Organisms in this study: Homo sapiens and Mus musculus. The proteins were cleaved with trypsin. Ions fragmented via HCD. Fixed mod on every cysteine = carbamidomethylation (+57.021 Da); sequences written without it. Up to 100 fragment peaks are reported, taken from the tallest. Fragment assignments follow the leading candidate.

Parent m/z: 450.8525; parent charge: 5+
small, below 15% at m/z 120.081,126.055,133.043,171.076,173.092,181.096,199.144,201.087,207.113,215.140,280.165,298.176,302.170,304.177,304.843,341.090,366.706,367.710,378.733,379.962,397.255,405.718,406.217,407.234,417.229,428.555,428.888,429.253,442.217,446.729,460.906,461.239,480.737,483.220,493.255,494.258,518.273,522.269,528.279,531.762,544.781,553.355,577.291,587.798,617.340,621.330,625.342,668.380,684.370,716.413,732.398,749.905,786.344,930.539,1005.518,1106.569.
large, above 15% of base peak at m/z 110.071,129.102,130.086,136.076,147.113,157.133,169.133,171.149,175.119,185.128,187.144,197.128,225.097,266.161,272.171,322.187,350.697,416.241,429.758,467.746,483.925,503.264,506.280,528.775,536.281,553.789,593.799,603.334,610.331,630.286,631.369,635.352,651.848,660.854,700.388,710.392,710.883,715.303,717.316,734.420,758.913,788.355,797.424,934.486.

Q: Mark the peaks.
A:
mz,ion
110.07,Imm-H
129.10,y1-H2O
130.09,y1-NH3
147.11,y1
169.13,int PV-CO
171.15,a2
173.09,int TA
187.14,int TL-CO
197.13,int PV
199.14,b2
215.14,int TL
225.10,int SH
280.17,int PVT-H2O
298.18,int PVT
302.17,b6-H2O 2+
367.71,b7 2+
397.26,y3
407.23,b8-H2O 2+
416.24,b8 2+
467.75,y7 2+
494.26,y8-H2O 2+
503.26,y8 2+
506.28,y13 3+
544.78,y9-H2O 2+
553.36,y4
553.79,y9 2+
610.33,y10 2+
621.33,b6
651.85,y11-H2O 2+
660.85,y11 2+
668.38,y5
710.39,y12 2+
716.41,b7-H2O
734.42,b7
749.91,y13-H2O 2+
758.91,y13 2+
797.42,y6
930.54,b9
934.49,y7
1005.52,y8
1106.57,y9

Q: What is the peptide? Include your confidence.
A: VVSHPTLPVTITAHEDRHIK [0.99]

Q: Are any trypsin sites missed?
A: Total missed: 1 (after R17).